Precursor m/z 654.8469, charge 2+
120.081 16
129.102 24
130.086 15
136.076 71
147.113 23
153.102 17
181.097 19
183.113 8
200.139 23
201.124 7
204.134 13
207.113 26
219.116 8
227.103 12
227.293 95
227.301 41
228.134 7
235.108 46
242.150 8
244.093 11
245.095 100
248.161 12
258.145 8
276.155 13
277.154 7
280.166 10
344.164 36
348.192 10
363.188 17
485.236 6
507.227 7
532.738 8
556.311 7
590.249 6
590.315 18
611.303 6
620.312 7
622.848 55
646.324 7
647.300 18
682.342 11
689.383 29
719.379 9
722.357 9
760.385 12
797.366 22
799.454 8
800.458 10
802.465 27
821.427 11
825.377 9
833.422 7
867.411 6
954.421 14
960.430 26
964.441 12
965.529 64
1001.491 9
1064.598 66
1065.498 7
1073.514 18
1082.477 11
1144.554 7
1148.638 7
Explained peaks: 147.113 [y1 +K], 276.155 [y2 +E], 363.188 [y3 +S], 590.315 [y5 +NL], 689.383 [y6 +V], 802.465 [y7 +L], 965.529 [y8 +Y], 1064.598 [y9 +V], 245.095 [b2 +PM(ox)], 344.164 [b3 +V], 507.227 [b4 +Y], 620.312 [b5 +L], 719.379 [b6 +V], 833.422 [b7 +N], 129.102 [y1-H2O], 130.086 [y1-NH3], 258.145 [y2-H2O], 181.097 [b2-CH4SO], 280.166 [b3-CH4SO], 556.311 [b5-CH4SO], 622.848 [parent-CH4SO++], 183.113 [int LS-H2O], 200.139 [int NL-CO], 201.124 [int LS], 228.134 [int NL], 277.154 [int YL], 136.076 [immonium Y]
Leading candidate: PM(ox)VYLVNLSEK
Chance of being right: 0.70
Also possible: P(ox)MVYLVNLSEK (confidence 0.25)
Positional isomers that this scan does not fully resolve.
Protein: Obg-like ATPase 1 (OLA1, Q9NTK5)
Neutral mass: 1307.679 Da

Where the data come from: The sample analysed here came from Homo sapiens. Proteolytic enzyme: trypsin. Spectra were acquired by HCD fragmentation; the instrument was Orbitrap Exploris 480.